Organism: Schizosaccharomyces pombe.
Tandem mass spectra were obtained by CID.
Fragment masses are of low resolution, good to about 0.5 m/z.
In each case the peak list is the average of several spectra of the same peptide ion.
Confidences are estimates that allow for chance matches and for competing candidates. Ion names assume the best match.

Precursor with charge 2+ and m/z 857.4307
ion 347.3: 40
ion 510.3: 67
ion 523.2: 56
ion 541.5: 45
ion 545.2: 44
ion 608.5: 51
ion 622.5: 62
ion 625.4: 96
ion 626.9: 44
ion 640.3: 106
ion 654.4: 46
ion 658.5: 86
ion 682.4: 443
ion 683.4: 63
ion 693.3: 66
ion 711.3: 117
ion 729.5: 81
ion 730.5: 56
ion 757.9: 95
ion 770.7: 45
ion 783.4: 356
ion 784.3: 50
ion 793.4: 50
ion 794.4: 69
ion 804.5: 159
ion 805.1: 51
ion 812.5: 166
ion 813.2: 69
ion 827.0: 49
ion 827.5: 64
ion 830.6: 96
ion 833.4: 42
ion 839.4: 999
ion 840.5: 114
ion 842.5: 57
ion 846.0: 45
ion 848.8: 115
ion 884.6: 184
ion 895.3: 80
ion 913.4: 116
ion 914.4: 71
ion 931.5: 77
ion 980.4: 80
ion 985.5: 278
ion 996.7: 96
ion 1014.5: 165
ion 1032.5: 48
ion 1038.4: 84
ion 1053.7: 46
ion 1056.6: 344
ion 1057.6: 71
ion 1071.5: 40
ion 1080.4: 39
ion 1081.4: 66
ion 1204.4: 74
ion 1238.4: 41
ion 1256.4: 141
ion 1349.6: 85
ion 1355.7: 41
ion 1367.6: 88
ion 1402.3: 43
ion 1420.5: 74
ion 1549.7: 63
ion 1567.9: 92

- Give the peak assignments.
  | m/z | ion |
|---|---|
| 347.3 | y3 |
| 510.3 | y4 |
| 625.4 | y5 |
| 682.4 | y6 |
| 783.4 | y7 |
| 884.6 | y8 |
| 985.5 | y9 |
| 1056.6 | y10 |
| 1355.7 | y13 |
| 658.5 | b7 |
| 729.5 | b8 |
| 830.6 | b9 |
| 931.5 | b10 |
| 1567.9 | b16 |
| 812.5 | b9-H2O |
| 1014.5 | b11-H2O |
| 848.8 | parent-H2O++ |
| 683.4 | y6 iso1 |
| 784.3 | y7 iso1 |
| 1057.6 | y10 iso1 |

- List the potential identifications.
  GTTVVSIATTTGDYAEK
Confidence in the match: 99%

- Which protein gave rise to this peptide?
  Peroxide stress-activated histidine kinase mak2 (mak2, O14002), residues 1360 to 1376.

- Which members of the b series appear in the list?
  b7, b8, b9, b10 and b16.

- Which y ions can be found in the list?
  y3, y4, y5, y6, y7, y8, y9, y10 and y13.